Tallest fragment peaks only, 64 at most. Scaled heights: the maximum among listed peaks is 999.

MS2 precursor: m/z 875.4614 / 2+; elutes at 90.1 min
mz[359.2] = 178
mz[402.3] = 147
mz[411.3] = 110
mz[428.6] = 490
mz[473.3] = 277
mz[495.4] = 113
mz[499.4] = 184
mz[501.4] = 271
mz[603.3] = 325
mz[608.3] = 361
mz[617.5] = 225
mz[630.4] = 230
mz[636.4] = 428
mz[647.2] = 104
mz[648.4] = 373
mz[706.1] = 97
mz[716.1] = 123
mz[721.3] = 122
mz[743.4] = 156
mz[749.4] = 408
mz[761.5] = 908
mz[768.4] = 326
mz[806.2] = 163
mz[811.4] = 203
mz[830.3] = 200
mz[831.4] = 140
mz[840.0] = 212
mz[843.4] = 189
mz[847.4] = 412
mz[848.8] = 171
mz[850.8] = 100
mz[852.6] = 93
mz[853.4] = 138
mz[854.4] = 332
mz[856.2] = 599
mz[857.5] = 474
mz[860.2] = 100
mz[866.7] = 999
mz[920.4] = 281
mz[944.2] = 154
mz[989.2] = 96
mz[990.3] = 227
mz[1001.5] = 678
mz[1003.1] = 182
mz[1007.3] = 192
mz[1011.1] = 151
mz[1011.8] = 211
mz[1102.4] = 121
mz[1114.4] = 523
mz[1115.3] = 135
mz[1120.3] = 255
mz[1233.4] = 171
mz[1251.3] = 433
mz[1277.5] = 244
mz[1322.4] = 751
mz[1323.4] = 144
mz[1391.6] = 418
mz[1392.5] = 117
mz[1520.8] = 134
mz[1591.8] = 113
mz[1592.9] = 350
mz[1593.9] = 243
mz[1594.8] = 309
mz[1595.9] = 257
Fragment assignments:
* 499.4 = y5
* 743.4 = y7
* 830.3 = y8
* 944.2 = y9
* 1001.5 = y10
* 501.4 = y10++
* 1114.4 = y11
* 1277.5 = y12
* 1391.6 = y13
* 359.2 = b1
* 473.3 = b2
* 636.4 = b3
* 749.4 = b4
* 806.2 = b5
* 920.4 = b6
* 1007.3 = b7
* 1120.3 = b8
* 1251.3 = b9
* 1322.4 = b10
* 990.3 = b7-NH3
* 1102.4 = b8-H2O
* 608.3 = a3
* 721.3 = a4
* 630.4 = y6 or y12-H2O++
* 866.7 = precursor-H2O++
* 1115.3 = y11 13C
* 1323.4 = b10 13C
* 1392.5 = y13 13C
Best candidate: [TMT6plex]-ENYLGNSLMAPVGR
Confidence in the match: almost certain
Next best: none found
Molecular formula: C73[13C]4H125N20[15N]O23S | Precursor mass error: +0.0 ppm | Share of listed intensity explained: 50% | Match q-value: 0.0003 | From protein: Multiple myeloma tumor-associated protein 2 (MMTAG2, Q9BU76) | Species: Homo sapiens | Measured neutral mass: 1748.908 Da

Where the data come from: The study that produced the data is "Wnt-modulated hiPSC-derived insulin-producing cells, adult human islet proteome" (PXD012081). This sample is of Homo sapiens origin. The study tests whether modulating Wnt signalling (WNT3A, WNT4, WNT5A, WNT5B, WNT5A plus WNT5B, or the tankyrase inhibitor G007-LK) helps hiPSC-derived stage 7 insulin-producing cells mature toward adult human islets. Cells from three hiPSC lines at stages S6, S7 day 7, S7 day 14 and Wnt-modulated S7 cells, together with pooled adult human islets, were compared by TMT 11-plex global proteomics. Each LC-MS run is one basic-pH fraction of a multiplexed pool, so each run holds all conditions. The sample: run type: fraction series; material: hiPSC-derived pancreatic endocrine cells and adult pancreatic islets (mixed in TMT pool); extract: basic pH reversed-phase peptide fraction. The digest was prepared with trypsin. The fragmentation method was CID, and the measurements were made on Orbitrap Fusion. Fragment masses are of low resolution, good to about 0.5 m/z.